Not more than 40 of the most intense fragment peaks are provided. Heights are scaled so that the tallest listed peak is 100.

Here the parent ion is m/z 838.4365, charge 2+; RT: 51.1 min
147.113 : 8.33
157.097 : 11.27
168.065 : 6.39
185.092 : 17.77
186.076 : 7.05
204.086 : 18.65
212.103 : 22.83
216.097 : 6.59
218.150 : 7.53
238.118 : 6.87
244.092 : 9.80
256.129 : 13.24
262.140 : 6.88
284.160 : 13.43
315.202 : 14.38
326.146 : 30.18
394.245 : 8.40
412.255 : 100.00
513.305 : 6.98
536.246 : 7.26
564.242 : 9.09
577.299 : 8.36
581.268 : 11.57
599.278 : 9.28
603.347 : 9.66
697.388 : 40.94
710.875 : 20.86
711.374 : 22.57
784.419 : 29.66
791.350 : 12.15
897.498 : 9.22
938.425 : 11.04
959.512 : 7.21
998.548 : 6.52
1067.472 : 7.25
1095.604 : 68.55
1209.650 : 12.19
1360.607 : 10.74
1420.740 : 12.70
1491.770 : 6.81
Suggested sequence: SPAPNNPTLSPSTPPAK
How sure: high, 99%
Runners-up: n/a
Molecular formula: C73H118N20O25 | Monoisotopic mass: 1674.8577 Da | Share of listed intensity explained: 77% | Order not fixed by the main ion series: S1-P2, P4-N5, P11-S12
Marked peaks: y1+ (147.11); a2+ (157.10); b2+ (185.09); int PN (212.10); y2+ (218.15); b3-H2O+ (238.12); b3+ (256.13); y3+ (315.20); int PNN (326.15); y4-H2O+ (394.25); y4+ (412.26); y5+ (513.31); b6-NH3+ (564.24); b6+ (581.27); y7+ (697.39); y14++ (710.88); y14++ iso1 (711.37); y8+ (784.42); y9+ (897.50); y10+ (998.55); y11+ (1095.60); y12+ (1209.65); y14+ (1420.74); y15+ (1491.77)

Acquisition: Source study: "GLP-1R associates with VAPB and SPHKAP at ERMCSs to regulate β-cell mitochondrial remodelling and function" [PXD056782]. Source organism: Rattus norvegicus. The proteins underwent trypsin digestion. Peptides were fragmented with HCD and the spectra were recorded on Q Exactive.